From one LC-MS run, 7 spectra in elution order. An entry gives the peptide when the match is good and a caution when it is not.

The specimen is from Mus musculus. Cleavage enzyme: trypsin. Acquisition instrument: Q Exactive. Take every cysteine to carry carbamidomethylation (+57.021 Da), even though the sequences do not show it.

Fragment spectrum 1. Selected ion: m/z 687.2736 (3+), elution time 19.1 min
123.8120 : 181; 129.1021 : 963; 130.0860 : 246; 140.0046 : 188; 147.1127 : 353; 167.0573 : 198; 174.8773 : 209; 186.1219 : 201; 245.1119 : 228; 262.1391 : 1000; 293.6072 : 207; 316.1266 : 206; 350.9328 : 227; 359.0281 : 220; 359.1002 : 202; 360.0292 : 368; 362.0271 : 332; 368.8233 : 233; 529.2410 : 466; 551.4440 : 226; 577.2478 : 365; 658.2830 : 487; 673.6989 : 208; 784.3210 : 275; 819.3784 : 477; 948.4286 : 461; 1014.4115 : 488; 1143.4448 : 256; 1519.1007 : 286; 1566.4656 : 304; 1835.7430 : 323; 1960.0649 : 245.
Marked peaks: 129.10 y1-H2O, 130.09 y1-NH3, 147.11 y1, 245.11 y2-NH3, 262.14 y2, 529.24 b5, 577.25 y5, 658.28 b6, 784.32 b8-H3PO4, 819.38 y8, 948.43 y9, 1014.41 b10-H3PO4, 1143.44 b11-H3PO4
First choice: GRAEDEGS[Phospho]TEEGGKADEDK (75%) or GRAEDEGST[Phospho]EEGGKADEDK (10%)
Localization is not certain.
Protein: Transcription elongation factor A protein-like 5 (Tceal5, Q8CCT4); Position in protein: 16-34

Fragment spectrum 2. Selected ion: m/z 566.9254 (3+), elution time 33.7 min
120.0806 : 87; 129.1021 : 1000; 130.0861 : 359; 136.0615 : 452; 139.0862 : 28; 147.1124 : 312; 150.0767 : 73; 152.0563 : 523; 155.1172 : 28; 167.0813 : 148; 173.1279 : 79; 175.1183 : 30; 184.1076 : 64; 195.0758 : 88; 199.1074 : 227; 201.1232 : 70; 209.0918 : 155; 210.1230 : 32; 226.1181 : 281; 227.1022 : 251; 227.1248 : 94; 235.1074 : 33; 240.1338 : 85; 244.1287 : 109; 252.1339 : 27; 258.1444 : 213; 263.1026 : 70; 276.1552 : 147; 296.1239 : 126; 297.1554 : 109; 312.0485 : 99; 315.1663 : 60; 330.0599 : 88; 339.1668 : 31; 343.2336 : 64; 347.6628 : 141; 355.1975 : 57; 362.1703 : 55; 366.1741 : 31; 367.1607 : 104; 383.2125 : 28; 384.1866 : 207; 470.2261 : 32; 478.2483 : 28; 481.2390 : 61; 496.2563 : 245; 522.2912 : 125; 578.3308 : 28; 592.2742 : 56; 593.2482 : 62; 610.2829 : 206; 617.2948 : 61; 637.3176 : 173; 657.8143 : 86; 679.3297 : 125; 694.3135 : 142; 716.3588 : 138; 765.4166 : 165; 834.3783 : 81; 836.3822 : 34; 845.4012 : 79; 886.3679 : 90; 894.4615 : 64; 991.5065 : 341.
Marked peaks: 120.08 F immonium, 129.10 y1-H2O, 130.09 y1-NH3, 147.11 y1, 226.12 b2-H2O, 227.10 b2-NH3, 235.11 int. DF-CO, 244.13 b2, 258.14 y2-H2O, 263.10 int. DF, 276.16 y2, 297.16 b3-H2O, 315.17 b3, 355.20 int. PEK, 362.17 int. DFV, 383.21 y6^2, 384.19 b4-H3PO4, 470.23 int. PEKD, 481.24 b5-H3PO4, 496.26 y8^2, 522.29 y4, 610.28 b6-H3PO4, 617.29 int. PEKDF, 637.32 y5, 679.33 y12-H3PO4^2, 716.36 int. PEKDFV, 765.42 y6, 836.38 b8-H3PO4, 894.46 y7, 991.51 y8
First choice: DKAS[Phospho]PEPEKDFVEK (99%)
PTMs: phosphorylation on S4; Calculated monoisotopic mass: 1697.7549 Da; Matched intensity: 59%; Cleavages seen: 9 of 13; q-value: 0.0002; Protein: Protein kinase C binding protein 1 (Zmynd8, Q80Y82); Position in protein: 691-704

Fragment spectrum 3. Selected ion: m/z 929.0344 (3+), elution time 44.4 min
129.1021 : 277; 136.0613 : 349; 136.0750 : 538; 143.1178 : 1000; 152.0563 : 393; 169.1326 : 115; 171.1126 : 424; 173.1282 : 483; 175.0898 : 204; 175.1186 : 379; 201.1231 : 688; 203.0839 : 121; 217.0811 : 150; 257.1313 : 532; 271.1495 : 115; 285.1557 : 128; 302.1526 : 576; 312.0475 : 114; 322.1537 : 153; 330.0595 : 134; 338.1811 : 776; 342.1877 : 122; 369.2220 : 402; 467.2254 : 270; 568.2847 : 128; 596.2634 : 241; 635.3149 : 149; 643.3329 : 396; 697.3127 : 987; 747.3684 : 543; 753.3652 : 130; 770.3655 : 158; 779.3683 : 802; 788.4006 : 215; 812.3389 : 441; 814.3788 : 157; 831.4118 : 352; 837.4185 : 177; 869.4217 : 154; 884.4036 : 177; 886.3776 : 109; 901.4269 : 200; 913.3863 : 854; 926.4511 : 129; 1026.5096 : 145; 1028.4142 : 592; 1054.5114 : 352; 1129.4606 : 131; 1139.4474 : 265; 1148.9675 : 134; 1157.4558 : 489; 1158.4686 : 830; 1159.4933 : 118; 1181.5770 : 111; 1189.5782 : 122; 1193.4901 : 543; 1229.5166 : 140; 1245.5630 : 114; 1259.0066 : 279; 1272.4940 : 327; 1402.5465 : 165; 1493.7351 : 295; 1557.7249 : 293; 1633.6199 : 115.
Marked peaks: 136.08 Y immonium, 143.12 a2, 171.11 b2, 175.09 int. MA-CO, 175.12 y1, 203.08 int. MA, 217.08 int. DT, 271.15 int. GGR, 302.15 b3, 338.18 y2, 342.19 int. AGGR, 467.23 y3, 596.26 y4, 643.33 b7, 697.31 y5, 812.34 y6, 869.42 b9, 913.39 y7, 926.45 b10, 1026.51 a11, 1028.41 y8, 1054.51 b11, 1129.46 y19-H3PO4^2, 1139.45 y9-H2O, 1157.46 y9, 1193.49 y21-H3PO4^2, 1259.01 y22-H3PO4^2, 1272.49 y10, 1633.62 y13-H3PO4
First choice: GLMAGGRPEGQYS[Phospho]EDEDTDTEEYR (99%)
PTMs: phosphorylation on S13; Calculated monoisotopic mass: 2784.0858 Da; Matched intensity: 54%; Cleavages seen: 16 of 23; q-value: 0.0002; Protein: Chaperone Ric-8A (Ric8a, Q3TIR3); Position in protein: 423-446

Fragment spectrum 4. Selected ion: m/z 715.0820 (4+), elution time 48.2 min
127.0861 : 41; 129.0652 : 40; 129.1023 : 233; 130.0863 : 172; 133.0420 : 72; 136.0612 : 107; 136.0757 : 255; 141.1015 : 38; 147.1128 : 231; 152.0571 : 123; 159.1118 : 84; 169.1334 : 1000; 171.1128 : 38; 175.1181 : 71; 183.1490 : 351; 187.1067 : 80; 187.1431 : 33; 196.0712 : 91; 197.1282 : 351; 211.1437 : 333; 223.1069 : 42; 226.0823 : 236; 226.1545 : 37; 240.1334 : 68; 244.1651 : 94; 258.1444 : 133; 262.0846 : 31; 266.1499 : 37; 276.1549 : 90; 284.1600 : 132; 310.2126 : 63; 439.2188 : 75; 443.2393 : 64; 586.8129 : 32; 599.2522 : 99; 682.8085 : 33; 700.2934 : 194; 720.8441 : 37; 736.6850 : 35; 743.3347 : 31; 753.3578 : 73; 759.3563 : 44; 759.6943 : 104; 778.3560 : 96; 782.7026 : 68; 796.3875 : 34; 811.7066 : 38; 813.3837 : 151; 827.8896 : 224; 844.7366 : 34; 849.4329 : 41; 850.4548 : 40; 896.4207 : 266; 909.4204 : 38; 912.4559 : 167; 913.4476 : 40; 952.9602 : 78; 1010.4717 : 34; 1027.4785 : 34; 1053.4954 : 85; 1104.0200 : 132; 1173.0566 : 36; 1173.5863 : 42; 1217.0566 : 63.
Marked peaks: 129.10 y1-H2O, 130.09 y1-NH3, 133.04 C(cam) immonium, 136.08 Y immonium, 147.11 y1, 169.13 int. PV-CO, 183.15 a2, 197.13 int. PV, 211.14 b2, 258.14 y2-H2O, 262.08 int. TC, 276.15 y2, 310.21 b3, 439.22 y3, 599.25 y4, 700.29 y5, 720.84 y11^2, 778.36 y12^2, 813.38 y6, 827.89 y13^2, 896.42 y14^2, 912.46 y7, 952.96 y15^2, 1027.48 y8, 1053.50 y17^2, 1104.02 y18^2
First choice: LPVS[Phospho]SSTSNLHVDREQDVITCYEK (45%) or LPVSS[Phospho]STSNLHVDREQDVITCYEK (30%) or LPVSSS[Phospho]TSNLHVDREQDVITCYEK (20%)
Localization is not certain.
Protein: Tetratricopeptide repeat protein 7B (Ttc7b, E9Q6P5); Position in protein: 155-178

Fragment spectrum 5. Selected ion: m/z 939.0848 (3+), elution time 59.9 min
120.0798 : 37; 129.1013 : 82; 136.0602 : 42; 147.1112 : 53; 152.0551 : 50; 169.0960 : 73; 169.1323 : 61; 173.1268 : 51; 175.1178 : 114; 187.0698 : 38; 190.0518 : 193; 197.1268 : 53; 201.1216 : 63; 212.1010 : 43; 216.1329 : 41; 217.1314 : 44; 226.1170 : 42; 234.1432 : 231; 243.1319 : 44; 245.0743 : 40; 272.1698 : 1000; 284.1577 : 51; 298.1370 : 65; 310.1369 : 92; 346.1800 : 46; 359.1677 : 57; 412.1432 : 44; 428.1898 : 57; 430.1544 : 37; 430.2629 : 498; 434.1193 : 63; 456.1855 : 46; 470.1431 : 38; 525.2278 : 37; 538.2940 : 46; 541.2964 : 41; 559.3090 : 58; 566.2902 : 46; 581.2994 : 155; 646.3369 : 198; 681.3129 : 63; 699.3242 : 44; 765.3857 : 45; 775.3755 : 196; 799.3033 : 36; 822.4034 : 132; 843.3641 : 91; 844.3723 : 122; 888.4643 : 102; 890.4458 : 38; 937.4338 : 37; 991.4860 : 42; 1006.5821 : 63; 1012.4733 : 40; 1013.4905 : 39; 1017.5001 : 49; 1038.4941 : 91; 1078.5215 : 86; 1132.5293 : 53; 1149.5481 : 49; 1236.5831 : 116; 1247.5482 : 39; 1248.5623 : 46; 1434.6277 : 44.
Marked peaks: 120.08 F immonium, 175.12 y1, 212.10 b3, 272.17 y2, 310.14 int. PPD, 359.17 b4, 456.19 b5-NH3, 581.30 y5, 765.39 y7, 822.40 y8, 937.43 y9, 1038.49 b12
First choice: GGPFNPGSGGPLPASS[Phospho]PSSFDGPSPPDPR (40%) or GGPFNPGSGGPLPASSPSS[Phospho]FDGPSPPDPR (25%) or GGPFNPGSGGPLPASSPS[Phospho]SFDGPSPPDPR (15%) or GGPFNPGSGGPLPAS[Phospho]SPSSFDGPSPPDPR (10%)
Localization is not certain.
Protein: SH3 and multiple ankyrin repeat domains protein 1 (Shank1, D3YZU1); Position in protein: 959-987

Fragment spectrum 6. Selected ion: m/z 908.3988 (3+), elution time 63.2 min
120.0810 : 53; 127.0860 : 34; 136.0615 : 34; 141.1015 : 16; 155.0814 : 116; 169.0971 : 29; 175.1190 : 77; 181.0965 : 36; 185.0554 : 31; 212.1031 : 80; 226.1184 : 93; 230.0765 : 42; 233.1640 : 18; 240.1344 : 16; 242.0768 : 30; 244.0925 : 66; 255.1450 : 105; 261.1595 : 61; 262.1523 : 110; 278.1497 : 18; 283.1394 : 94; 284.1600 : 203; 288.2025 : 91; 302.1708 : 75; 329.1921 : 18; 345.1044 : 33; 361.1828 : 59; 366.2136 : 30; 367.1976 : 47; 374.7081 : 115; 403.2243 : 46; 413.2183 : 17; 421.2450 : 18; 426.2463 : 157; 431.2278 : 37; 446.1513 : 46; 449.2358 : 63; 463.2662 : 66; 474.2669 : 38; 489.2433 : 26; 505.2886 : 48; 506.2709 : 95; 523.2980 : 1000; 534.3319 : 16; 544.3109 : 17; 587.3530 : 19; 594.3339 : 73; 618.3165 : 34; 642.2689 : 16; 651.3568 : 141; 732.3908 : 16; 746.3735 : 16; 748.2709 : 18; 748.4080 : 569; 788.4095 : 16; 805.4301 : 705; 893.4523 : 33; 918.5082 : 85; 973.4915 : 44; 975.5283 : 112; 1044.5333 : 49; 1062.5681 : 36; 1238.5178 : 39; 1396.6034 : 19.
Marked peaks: 120.08 F immonium, 127.09 int. GP-CO, 141.10 int. AP-CO, 155.08 int. GP, 169.10 int. AP, 175.12 y1, 212.10 int. GPG, 226.12 int. PGA, 230.08 int. DGG, 233.16 int. LF-CO, 244.09 int. DAG, 255.15 y2-NH3, 261.16 int. LF, 262.15 y5^2, 283.14 int. GPGA, 284.16 b3-H2O, 302.17 b3, 329.19 y3, 345.10 int. DGGD, 374.71 y8^2, 421.25 a4, 426.25 y4, 431.23 b4-H2O, 449.24 b4, 506.27 y5-NH3, 523.30 y5, 544.31 b5-H2O, 594.33 y6, 651.36 y7, 732.39 b7-H3PO4, 748.41 y8, 788.41 y9-NH3, 805.43 y9, 918.51 y10, 975.53 y11, 1062.57 y12
First choice: STLFLS[Phospho]TDAGDEDGGDSGLGPGAPPGPR (65%) or STLFLST[Phospho]DAGDEDGGDSGLGPGAPPGPR (20%) or STLFLSTDAGDEDGGDS[Phospho]GLGPGAPPGPR (10%)
Localization is not certain.
Protein: SH3 and multiple ankyrin repeat domains protein 1 (Shank1, D3YZU1); Position in protein: 1258-1285

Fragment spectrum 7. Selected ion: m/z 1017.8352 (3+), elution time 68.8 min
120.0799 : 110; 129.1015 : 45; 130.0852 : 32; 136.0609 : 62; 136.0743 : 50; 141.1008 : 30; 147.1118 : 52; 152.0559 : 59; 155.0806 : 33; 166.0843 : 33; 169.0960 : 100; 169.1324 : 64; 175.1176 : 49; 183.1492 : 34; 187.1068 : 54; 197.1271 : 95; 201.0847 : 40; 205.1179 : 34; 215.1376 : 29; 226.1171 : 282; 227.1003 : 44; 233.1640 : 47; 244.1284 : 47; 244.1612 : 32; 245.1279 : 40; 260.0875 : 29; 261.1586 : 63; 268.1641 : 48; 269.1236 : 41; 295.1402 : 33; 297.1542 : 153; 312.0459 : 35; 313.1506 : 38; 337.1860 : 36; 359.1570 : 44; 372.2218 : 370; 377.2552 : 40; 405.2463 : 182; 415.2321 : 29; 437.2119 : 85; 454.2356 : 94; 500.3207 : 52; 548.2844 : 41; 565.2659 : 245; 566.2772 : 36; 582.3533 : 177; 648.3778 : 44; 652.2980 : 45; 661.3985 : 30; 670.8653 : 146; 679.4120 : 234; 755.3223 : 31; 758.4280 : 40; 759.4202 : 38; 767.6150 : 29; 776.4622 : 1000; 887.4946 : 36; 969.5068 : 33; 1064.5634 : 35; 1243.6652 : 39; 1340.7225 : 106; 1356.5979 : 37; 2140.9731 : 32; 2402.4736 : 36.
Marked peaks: 120.08 F immonium, 129.10 y1-H2O, 130.09 y1-NH3, 141.10 int. AP-CO, 147.11 y1, 155.08 int. PG, 169.10 int. AP, 169.13 int. PV-CO, 197.13 int. PV, 226.12 int. QP, 233.16 a2, 245.13 int. PF, 261.16 b2, 268.16 int. APV, 269.12 int. PGGG, 297.15 int. PAQ, 372.22 y3, 405.25 int. PPPL, 415.23 int. FAPV, 437.21 int. PGGGPA, 582.35 y5, 670.87 y14^2, 679.41 y6, 776.46 y7, 887.49 y8-NH3, 1243.67 y13, 1340.72 y14
First choice: LFAPVPFPSGSTEDVS[Phospho]PGGGPAQPPPLPQK (65%) or LFAPVPFPS[Phospho]GSTEDVSPGGGPAQPPPLPQK (10%) or LFAPVPFPSGS[Phospho]TEDVSPGGGPAQPPPLPQK (10%)
Localization is not certain.
Protein: Inactive tyrosine-protein kinase PRAG1 (Prag1, Q571I4); Position in protein: 765-794